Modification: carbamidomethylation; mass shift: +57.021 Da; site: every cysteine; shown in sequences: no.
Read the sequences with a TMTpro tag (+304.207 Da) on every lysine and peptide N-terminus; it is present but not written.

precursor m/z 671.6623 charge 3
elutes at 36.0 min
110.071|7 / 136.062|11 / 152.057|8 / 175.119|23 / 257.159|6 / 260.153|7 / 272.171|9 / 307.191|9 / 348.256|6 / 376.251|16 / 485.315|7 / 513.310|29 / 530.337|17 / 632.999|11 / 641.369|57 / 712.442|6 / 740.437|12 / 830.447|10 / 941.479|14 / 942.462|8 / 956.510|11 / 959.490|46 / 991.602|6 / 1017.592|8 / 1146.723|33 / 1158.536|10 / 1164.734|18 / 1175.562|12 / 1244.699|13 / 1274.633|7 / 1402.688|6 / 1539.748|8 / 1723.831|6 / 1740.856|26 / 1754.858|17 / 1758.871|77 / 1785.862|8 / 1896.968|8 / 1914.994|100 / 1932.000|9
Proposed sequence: AHQVTDES(+79.97)LESTRR
ID confidence: uncertain, 55%
Also possible: AHQVTDESLES(+79.97)TRR, outside chance, 30%; AHQVTDESLEST(+79.97)RR, outside chance, 15%
The peaks do not settle the modification site.
Observed mass: 2011.965 Da
Assignments for the leading candidate:
* 175.119 = y1
* 260.153 = y4^2
* 376.251 = b1
* 513.310 = b2
* 257.159 = b2^2
* 641.369 = b3
* 740.437 = b4
* 956.510 = b6
* 830.447 = y7-H3PO4
* 959.490 = y8-H3PO4
* 1175.562 = y10-H3PO4
* 1274.633 = y11-H3PO4
* 1402.688 = y12-H3PO4
* 1539.748 = y13-H3PO4
* 348.256 = a1
* 485.315 = a2
* 712.442 = a4
* 110.071 = H immonium

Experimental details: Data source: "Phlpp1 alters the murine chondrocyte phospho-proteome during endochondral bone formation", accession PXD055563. organism=Mus musculus. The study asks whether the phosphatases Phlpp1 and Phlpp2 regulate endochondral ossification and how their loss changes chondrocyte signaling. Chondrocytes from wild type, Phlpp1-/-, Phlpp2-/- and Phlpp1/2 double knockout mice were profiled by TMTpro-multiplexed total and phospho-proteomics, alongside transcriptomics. The sample: material: chondrocytes; extract: phosphopeptide enriched (Fe-NTA); fraction: 07. The proteins had been digested by trypsin. The mass spectrometer used for acquisition was Orbitrap Fusion Lumos.